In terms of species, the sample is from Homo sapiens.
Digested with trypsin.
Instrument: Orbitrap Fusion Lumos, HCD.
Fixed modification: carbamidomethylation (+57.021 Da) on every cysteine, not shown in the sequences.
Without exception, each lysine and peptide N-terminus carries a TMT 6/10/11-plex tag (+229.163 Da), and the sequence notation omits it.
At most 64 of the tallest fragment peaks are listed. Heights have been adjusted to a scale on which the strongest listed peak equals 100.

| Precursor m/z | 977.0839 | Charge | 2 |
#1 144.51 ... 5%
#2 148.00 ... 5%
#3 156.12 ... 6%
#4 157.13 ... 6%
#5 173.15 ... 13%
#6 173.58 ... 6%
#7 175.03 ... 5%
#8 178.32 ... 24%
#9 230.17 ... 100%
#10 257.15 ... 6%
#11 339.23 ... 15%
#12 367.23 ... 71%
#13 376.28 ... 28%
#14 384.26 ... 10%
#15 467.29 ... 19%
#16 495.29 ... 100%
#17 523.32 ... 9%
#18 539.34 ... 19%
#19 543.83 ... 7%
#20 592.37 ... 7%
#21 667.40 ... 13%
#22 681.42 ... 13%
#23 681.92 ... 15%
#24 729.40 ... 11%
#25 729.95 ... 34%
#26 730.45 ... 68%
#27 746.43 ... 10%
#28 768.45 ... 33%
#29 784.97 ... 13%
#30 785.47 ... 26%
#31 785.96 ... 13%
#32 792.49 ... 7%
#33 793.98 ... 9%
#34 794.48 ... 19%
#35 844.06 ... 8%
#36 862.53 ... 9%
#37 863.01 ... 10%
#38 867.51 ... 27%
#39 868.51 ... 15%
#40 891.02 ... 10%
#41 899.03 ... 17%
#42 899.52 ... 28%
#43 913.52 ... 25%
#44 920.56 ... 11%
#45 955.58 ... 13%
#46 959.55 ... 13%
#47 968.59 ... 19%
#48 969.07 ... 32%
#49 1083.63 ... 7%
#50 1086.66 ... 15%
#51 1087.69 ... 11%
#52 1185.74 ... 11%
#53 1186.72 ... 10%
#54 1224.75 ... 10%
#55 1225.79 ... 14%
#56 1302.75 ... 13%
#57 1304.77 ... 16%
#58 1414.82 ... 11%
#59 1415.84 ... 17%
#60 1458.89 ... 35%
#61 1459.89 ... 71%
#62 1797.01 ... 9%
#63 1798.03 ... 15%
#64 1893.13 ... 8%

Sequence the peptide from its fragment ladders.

Charge 2+ and m/z 977.0839 put the neutral mass of the precursor at 1952.153 Da.

y ions, from the C-terminus, starting at water plus a proton (19.018):
y1 376.28: +357.26 = K(+229.16)
y2 539.34: +163.06 = Y
y3 667.40: +128.06 = Q
y4 768.45: +101.05 = T
y5 867.51: +99.06 = V
y6 1224.75: +357.24 = K(+229.16)
Last y ion to whole peptide (MH+): 728.41 = an unresolved gap

b series | from N-terminus | start H+ (1.007):
b1 367.23: +366.22 = H with the terminal +229.16
b2 495.29: +128.06 = Q
b4 729.40: +234.11 = a mass that would fit A + Y, or F + S, or H + P
b5 1086.66: +357.26 = K(+229.16)
b6 1185.74: +99.08 = V

Putting the steps together: HQ{234.11}KVTQYK. This is not a full sequence.

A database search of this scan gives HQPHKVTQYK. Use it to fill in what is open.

The gap of 234.11 is PH, calculated 234.112.
The whole peptide comes to 1952.156 Da, against 1952.153 measured.

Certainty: high, 99%
Fragment assignments: 230.17: tag ion | 339.23: a(1) | 367.23: b(1) | 376.28: y(1) | 467.29: a(2) | 495.29: b(2) | 539.34: y(2) | 543.83: b(5)^2 | 667.40: y(3) | 681.42: y(7)^2 | 681.92: y(7)^2 13C | 729.40: b(4) | 729.95: y(8)^2 | 768.45: y(4) | 784.97: y(9)-18^2 | 785.47: y(9)-17^2 | 793.98: y(9)^2 | 867.51: y(5) | 920.56: PHKVTQ internal | 1086.66: b(5) | 1185.74: b(6) | 1224.75: y(6) | 1414.82: b(8) | 1458.89: y(8)